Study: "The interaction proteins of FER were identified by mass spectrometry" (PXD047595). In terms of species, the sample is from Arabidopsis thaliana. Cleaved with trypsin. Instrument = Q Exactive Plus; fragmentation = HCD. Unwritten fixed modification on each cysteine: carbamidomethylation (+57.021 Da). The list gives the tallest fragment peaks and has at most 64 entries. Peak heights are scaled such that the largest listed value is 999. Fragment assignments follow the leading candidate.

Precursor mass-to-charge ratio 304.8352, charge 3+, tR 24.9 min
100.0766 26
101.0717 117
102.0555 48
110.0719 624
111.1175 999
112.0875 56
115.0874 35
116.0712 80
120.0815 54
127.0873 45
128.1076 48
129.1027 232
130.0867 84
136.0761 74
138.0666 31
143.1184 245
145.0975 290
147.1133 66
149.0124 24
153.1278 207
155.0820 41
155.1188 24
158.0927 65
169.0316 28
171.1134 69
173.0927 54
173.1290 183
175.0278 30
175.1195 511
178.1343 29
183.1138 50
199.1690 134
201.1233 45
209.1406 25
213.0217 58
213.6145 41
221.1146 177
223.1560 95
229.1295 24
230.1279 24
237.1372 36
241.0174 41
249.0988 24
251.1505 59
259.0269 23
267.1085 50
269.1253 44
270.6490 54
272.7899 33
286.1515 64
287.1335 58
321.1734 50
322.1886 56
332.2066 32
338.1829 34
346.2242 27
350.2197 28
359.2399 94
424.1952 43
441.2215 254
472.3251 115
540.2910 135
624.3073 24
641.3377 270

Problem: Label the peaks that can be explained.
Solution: 175.1195 -> y1+, 441.2215 -> y3+, 221.1146 -> y3++, 540.2910 -> y4+, 270.6490 -> y4++, 641.3377 -> y5+, 321.1734 -> y5++, 173.0927 -> b2+, 158.0927 -> y1-NH3+, 286.1515 -> y2-H2O+, 287.1335 -> y2-NH3+, 424.1952 -> y3-NH3+, 624.3073 -> y5-NH3+, 155.0820 -> b2-H2O+, 145.0975 -> a2+, 143.1184 -> internal-AV-CO, 171.1134 -> internal-AV, 173.1290 -> internal-VT-CO, 183.1138 -> internal-VT-H2O, 201.1233 -> internal-VT, 209.1406 -> internal-VH-CO, 237.1372 -> internal-VH, 249.0988 -> internal-HE-H2O, 267.1085 -> internal-HE, 338.1829 -> internal-TVH, 102.0555 -> E immonium, 110.0719 -> H immonium, 112.0875 -> R-NH3 immonium

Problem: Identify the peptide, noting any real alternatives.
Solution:
- TAVTVHER - 0.98

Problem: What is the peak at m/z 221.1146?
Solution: The peak at m/z 221.1146 is assigned to y3++, which represents the last 3 residues (HER), charge 2+.

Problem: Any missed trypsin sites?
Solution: No.